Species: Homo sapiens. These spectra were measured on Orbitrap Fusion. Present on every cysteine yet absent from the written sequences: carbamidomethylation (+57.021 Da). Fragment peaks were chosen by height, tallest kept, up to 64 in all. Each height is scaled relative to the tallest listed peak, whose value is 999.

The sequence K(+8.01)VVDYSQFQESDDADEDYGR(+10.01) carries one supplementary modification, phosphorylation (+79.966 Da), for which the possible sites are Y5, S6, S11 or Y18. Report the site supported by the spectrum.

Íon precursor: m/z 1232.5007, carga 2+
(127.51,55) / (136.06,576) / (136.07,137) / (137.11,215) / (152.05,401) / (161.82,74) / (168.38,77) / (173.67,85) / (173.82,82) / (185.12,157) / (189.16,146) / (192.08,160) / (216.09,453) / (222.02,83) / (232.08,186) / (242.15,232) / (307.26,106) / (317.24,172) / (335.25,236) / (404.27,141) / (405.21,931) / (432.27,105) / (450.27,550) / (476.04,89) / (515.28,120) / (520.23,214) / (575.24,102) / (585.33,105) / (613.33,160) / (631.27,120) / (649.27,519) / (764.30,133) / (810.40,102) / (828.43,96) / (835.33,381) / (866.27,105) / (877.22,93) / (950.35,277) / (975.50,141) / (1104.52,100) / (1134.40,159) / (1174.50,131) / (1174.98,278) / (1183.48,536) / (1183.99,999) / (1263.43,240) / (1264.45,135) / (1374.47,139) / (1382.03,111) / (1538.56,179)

The modification is assigned to S11: K(+8.01)VVDYSQFQES(+79.97)DDADEDYGR(+10.01). The assignment to S11 agrees with b7 at 828.43 and b8 at 975.50, while the assignment to S6 does not. Evidence: b5 at 613.33, b7 at 828.43 and b8 at 975.50. Fits S11. Does not fit Y5. ion(s): y3 at 405.21, y5 at 649.27 and y7 at 835.33 | fits: S11 | does not fit: Y18.

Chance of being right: 0.99
Identified fragments:
  1183.99 precursor-H3PO4^2 13C
  405.21 y3
  450.27 b4
  1183.48 precursor-H3PO4^2
  649.27 y5
  835.33 y7
  950.35 y8
  1263.43 y11-H3PO4
  335.25 b3
  242.15 y2
  520.23 y4
  1538.56 y13-H3PO4
  317.24 b3-H2O
  613.33 b5
  1134.40 y10-H3PO4
  185.12 y1
  975.50 b8
  136.07 Y immonium
  1264.45 y11-H3PO4 13C
  764.30 y6
  631.27 y5-H2O
  307.26 a3
  432.27 b4-H2O
  810.40 b7-H2O
  828.43 b7